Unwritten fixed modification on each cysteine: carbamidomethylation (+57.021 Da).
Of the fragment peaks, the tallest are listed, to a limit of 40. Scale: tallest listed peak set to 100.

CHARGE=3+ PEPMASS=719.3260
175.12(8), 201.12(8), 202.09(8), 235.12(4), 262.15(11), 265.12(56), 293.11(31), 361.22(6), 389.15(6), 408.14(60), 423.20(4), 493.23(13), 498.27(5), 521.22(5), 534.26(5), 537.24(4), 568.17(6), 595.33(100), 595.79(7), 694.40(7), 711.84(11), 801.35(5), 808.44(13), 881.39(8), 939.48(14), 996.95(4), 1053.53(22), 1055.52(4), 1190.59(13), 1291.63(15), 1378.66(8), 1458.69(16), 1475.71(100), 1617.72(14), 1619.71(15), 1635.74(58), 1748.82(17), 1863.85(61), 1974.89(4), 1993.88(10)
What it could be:
1) YEDICPSTHNMNVPHVSR (confidence 0.99)
Modifications: only the fixed ones
Formula: C90H138N28O30S2
Mass error: -0.6 ppm
Protein match: Eukaryotic translation initiation factor 5A (NEMVEDRAFT_v1g176002, A7T0N1)
Protein positions: 72-89
Precursor neutral mass: 2154.956 Da
Order taken from the database: none
Annotation:
  175.12 y1
  235.12 internal PH
  262.15 y2
  265.12 a2
  293.11 b2
  361.22 y3
  389.15 internal DIC
  408.14 b3
  423.20 internal PSTH
  493.23 a4
  498.27 y4
  521.22 b4
  537.24 internal PSTHN
  595.33 y5
  595.79 y10²⁺
  694.40 y6
  808.44 y7
  939.48 y8
  996.95 y17²⁺
  1053.53 y9
  1190.59 y10
  1291.63 y11
  1378.66 y12
  1458.69 y13-NH3
  1475.71 y13
  1617.72 y14-H2O
  1635.74 y14
  1748.82 y15
  1863.85 y16
  1974.89 y17-H2O

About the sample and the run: The biological material was derived from Nematostella vectensis. For digestion, trypsin was used. The mass spectrometer was Q Exactive. Note that fragments of known charge are reported as if singly charged.